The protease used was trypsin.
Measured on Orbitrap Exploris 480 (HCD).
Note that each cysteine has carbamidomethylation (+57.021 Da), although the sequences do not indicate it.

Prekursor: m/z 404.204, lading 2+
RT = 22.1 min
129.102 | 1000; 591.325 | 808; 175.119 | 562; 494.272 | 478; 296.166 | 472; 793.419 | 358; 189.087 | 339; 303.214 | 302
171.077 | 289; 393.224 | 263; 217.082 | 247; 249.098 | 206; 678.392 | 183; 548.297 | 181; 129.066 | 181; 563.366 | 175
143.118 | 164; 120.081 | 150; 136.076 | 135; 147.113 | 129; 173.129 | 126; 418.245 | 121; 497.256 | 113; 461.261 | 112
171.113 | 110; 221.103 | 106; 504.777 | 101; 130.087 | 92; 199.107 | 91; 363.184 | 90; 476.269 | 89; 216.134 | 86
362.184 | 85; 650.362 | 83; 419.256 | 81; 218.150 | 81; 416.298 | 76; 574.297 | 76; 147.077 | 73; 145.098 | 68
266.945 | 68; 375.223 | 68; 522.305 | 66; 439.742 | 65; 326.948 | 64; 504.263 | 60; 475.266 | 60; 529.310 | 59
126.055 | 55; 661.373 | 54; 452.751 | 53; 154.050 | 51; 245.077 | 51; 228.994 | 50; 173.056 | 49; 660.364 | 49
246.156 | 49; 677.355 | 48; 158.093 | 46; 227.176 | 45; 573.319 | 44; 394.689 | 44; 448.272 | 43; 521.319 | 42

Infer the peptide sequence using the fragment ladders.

Precursor m/z 404.204, charge 2+, neutral mass 806.393 Da.

Beginning at water plus a proton (19.018), read the y ions from the C-terminus:
y1 175.119: +156.101 = R
y2 246.156: +71.037 = A
y3 393.224: +147.068 = F
y4 494.272: +101.048 = T
y5 591.325: +97.053 = P
Last y ion to MH+: 216.08 = maybe D + T, or E + S; order not shown

Result: <gap 216.08>PTFAR, incomplete where a mass is shown.

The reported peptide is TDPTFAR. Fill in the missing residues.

The gap of 216.08 is TD, calculated 216.075.
Whole peptide: calculated 806.392 Da, measured 806.393.

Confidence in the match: 99%
Labelled peaks:
175.12 y1 +R
246.16 y2 +A
393.22 y3 +F
494.27 y4 +T
591.33 y5 +P
296.17 y5^2
217.08 b2 +TD
158.09 y1-NH3
573.32 y5-H2O
574.30 y5-NH3
189.09 a2
120.08 imm. F